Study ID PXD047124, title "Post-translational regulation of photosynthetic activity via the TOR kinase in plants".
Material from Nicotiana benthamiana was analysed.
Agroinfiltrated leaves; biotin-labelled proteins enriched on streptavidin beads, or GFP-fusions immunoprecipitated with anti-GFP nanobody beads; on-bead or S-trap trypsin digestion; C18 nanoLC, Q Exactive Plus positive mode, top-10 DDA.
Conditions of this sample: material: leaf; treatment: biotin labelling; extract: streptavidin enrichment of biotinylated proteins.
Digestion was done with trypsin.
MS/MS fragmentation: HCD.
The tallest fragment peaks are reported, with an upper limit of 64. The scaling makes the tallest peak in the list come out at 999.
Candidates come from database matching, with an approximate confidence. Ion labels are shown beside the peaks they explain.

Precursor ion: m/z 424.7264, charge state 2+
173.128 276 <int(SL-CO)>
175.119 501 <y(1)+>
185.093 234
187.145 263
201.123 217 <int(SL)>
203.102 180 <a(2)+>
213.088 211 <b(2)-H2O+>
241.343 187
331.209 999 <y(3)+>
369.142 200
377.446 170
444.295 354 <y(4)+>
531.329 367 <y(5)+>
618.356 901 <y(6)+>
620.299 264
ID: ETSSLGVR (almost certain)
Modifications: none
Matched intensity: 75%
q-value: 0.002